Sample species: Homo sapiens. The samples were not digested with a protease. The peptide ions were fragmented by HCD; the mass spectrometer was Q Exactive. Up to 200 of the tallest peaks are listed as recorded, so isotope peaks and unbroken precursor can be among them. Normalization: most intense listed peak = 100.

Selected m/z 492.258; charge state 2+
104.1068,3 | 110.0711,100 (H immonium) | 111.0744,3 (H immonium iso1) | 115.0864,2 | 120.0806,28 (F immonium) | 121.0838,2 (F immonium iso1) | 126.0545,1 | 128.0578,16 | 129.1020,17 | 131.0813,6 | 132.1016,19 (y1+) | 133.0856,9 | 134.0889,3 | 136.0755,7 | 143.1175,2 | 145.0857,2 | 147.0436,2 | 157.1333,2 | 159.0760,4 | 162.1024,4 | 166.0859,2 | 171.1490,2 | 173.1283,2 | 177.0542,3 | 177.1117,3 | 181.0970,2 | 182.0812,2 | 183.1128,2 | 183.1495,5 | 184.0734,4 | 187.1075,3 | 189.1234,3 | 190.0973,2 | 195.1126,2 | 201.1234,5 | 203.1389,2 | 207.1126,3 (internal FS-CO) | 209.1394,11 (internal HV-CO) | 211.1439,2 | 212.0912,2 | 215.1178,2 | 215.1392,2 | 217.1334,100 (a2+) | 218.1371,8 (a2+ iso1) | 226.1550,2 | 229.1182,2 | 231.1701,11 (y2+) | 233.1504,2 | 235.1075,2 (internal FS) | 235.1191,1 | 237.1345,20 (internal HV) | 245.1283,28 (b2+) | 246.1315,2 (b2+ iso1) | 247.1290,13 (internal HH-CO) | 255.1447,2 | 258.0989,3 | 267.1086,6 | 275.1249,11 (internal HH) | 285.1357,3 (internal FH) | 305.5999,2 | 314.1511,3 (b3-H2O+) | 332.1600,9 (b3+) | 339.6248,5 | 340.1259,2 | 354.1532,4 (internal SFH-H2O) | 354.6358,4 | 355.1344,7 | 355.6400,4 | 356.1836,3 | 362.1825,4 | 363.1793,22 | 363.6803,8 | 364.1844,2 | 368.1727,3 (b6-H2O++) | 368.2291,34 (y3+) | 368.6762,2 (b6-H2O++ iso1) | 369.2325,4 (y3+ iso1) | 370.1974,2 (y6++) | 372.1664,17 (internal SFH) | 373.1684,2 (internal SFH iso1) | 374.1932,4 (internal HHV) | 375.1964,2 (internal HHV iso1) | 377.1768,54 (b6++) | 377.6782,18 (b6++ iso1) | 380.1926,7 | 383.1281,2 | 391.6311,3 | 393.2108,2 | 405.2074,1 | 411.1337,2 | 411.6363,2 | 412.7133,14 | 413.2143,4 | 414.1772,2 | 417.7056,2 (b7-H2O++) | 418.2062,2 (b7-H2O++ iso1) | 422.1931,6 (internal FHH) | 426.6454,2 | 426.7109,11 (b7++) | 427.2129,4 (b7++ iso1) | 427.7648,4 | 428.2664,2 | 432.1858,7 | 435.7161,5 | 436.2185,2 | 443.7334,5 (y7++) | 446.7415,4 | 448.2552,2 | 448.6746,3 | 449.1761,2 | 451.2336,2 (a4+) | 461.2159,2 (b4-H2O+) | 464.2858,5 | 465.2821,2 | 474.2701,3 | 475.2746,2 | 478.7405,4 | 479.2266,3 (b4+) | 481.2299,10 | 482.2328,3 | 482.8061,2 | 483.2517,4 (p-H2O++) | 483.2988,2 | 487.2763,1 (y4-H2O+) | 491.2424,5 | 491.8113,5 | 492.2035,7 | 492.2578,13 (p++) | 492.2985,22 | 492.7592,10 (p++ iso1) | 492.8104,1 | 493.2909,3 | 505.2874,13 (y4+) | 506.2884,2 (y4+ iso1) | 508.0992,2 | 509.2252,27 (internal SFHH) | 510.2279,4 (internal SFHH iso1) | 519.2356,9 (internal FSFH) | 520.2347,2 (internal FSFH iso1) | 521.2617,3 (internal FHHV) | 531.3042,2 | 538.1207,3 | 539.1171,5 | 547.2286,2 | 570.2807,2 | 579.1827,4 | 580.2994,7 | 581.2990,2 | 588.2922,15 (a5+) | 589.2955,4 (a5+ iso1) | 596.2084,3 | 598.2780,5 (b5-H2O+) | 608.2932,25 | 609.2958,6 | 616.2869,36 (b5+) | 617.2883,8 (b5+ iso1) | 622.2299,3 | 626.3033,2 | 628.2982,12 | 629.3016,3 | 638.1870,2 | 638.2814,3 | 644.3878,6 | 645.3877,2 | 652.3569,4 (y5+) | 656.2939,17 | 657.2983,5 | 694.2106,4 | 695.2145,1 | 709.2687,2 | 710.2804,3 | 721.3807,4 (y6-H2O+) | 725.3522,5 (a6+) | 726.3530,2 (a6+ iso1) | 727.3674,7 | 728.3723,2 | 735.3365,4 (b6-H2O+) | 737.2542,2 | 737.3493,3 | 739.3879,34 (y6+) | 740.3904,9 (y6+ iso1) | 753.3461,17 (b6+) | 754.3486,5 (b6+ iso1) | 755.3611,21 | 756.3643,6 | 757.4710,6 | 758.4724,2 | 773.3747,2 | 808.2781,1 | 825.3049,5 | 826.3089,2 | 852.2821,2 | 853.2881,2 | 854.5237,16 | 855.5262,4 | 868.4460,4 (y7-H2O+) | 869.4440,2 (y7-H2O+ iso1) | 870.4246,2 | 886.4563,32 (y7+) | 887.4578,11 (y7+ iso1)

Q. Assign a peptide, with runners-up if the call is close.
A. PFSFHHVL
Match probability: 99%

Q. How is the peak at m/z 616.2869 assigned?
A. The ion b5+ gives the peak at m/z 616.2869; it corresponds to the first 5 residues (PFSFH), charge 1+.